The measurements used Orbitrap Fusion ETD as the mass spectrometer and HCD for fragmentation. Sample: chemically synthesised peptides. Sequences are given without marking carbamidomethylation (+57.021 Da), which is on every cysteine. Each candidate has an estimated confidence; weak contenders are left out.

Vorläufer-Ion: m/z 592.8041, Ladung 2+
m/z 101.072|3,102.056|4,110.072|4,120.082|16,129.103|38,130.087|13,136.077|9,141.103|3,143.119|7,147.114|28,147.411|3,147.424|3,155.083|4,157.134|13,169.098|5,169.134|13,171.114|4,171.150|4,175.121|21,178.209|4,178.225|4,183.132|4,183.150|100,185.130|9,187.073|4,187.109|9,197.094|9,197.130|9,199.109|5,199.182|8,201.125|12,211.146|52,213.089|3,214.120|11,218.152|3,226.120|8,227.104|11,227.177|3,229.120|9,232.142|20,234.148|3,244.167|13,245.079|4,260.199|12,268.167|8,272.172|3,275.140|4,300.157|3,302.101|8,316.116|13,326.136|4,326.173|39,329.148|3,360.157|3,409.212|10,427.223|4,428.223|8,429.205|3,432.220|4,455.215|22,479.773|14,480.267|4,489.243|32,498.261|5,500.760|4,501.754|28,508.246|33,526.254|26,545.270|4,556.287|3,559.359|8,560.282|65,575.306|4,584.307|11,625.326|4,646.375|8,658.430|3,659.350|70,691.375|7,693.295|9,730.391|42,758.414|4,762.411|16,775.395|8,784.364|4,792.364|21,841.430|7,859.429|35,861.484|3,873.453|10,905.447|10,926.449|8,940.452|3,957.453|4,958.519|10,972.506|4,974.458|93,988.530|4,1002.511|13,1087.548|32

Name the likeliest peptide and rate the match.
PLDEAVAGAEGR
Match probability: 99%

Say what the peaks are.
immonium E (102.056), AV-CO internal (143.119), AV internal (171.114), y1 (175.121), a2 (183.150), EG internal (187.073), LD-CO internal (201.125), b2 (211.146), LD internal (229.120), y2 (232.142), DE internal (245.079), EAV internal (300.157), DEA internal (316.116), b3 (326.173), AGAE internal (329.148), a4 (427.223), LDEA internal (429.205), y4 (432.220), b4 (455.215), y5 (489.243), a5 (498.261), b5-H2O (508.246), b5 (526.254), y6 (560.282), b6 (625.326), y7 (659.350), y8 (730.391), y9-H2O (841.430), y9 (859.429), y10 (974.458), y11 (1087.548)

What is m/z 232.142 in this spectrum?
At m/z 232.142 the ion is y2, which denotes the last 2 residues (GR), charge 1+.